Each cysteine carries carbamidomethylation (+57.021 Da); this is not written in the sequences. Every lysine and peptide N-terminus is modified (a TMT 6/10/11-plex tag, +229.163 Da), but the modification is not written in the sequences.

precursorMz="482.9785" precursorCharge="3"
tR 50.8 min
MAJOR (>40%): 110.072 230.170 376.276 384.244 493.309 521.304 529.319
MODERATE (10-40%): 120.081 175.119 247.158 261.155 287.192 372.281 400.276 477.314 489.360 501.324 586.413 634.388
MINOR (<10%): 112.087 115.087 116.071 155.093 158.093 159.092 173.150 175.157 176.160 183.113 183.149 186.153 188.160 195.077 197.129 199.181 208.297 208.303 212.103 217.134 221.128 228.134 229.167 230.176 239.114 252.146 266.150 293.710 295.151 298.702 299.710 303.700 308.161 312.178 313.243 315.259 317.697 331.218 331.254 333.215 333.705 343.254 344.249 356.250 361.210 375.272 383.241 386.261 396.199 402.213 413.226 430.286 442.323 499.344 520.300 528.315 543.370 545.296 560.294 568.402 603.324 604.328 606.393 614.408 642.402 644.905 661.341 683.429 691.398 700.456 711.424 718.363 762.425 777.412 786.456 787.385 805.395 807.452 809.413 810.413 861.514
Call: PGHIINPIK (99%)
PTMs: only the fixed ones | Chemical formula: C62[13C]8H117N15[15N]2O15 | Precursor error: +0.9 ppm | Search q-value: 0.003 | Species: Homo sapiens | Measured neutral mass: 1445.914 Da
Labelled peaks:
| m/z | ion |
|---|---|
| 110.072 | H immonium |
| 212.103 | int NP |
| 228.134 | int IN |
| 230.170 | tag ion |
| 261.155 | b3 2+ |
| 293.710 | y3 2+ |
| 317.697 | b4 2+ |
| 356.250 | a2 |
| 376.276 | y1 |
| 384.244 | b2 |
| 489.360 | y2 |
| 493.309 | a3 |
| 521.304 | b3 |
| 568.402 | y3-H2O |
| 586.413 | y3 |
| 606.393 | a4 |
| 634.388 | b4 |
| 683.429 | y4-NH3 |
| 700.456 | y4 |
| 861.514 | b6 |

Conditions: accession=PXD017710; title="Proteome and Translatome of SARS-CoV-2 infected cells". The biological material was derived from Homo sapiens. Experimental condition: run type: fraction series; material: cells; fraction: 7. The protein sample was treated with trypsin for digestion. Fragmentation by HCD; spectra measured on Q Exactive HF.